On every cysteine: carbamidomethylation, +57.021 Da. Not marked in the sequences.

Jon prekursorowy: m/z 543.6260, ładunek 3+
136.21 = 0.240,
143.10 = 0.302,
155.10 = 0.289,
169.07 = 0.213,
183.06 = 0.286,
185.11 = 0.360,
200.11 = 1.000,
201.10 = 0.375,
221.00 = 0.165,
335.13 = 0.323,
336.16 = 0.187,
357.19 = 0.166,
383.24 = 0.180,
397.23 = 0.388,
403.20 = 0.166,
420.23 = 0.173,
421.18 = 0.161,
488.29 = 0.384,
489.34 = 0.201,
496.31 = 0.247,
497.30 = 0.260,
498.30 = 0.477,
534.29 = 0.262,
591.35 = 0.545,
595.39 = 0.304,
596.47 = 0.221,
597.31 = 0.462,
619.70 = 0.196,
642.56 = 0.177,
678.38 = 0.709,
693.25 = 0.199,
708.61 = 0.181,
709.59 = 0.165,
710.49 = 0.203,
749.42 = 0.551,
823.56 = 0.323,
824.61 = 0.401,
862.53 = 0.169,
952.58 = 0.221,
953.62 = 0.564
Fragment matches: y1 +R[+10.0083] at 185.11; y4 +YVS at 534.29; y5 +G at 591.35; y6 +S at 678.38; y7 +A at 749.42; y8 +L at 862.53; a2 at 143.10; imm(Y) at 136.21
Match: AVPVWDVLASGYVSR[+10.0083] (confident)
Chemical formula: C69[13C]6H115N15[15N]4O21
Precursor error: -2.2 ppm
Intensity explained: 25%
Cleavages seen: 6 of 14
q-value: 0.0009
Source protein: Epiplakin (EPPK1, P58107)
Measured neutral mass: 1627.856 Da

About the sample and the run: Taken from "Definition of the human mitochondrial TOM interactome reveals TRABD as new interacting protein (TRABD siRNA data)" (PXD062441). Source species: Homo sapiens. Recorded for this sample: strain: HEK293 Flp-In T-REx; material: whole cell lysate; medium: SILAC DMEM high glucose with 10% dialyzed FBS; time: 72 h after siRNA transfection; silac mix: TRABD siRNA versus non-targeting siRNA. Proteolysis: trypsin. Fragmentation was carried out by HCD, with Orbitrap Ascend as the instrument. The fragment scans are low resolution (about ±0.5 m/z).